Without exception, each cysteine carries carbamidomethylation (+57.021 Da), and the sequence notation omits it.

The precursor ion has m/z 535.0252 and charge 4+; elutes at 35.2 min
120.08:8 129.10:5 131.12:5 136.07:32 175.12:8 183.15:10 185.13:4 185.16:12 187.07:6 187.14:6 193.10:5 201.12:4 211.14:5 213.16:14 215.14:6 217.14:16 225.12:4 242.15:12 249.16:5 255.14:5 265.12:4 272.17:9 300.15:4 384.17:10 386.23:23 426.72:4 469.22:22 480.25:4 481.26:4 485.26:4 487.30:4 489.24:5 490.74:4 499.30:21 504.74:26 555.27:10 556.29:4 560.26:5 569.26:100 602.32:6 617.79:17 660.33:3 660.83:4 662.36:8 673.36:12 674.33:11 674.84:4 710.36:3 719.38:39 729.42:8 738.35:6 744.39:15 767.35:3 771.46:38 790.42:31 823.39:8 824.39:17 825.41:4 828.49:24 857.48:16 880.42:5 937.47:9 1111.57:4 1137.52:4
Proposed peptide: RADEAHSIGAEPLAGYLNPR
Posterior probability: 99%
Not ruled out: n/a
Elemental formula: C92H145N29O30 | Calculated mass: 2136.0712 Da | Cleavages seen: 12 of 19 | Residues whose order the peaks leave open: R1-S7, L17-N18
Peak assignments: Y immonium at 136.07, y(1)+ at 175.12, int(PL-CO) at 183.15, int(LA) at 185.13, int(AD) at 187.07, int(SI) at 201.12, int(PL) at 211.14, int(IGA) at 242.15, y(2)-NH3+ at 255.14, y(2)+ at 272.17, b(7)++ at 384.17, b(9)++ at 469.22, y(4)+ at 499.30, b(10)++ at 504.74, b(11)-H2O++ at 560.26, b(11)++ at 569.26, b(12)++ at 617.79, y(5)+ at 662.36, b(13)++ at 674.33, y(6)+ at 719.38, b(7)+ at 767.35, y(7)+ at 790.42, b(8)+ at 880.42, y(10)-H2O+ at 1111.57, b(11)+ at 1137.52

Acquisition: Protein cleavage by trypsin. Recorded with HCD fragmentation (instrument: Orbitrap Exploris 480).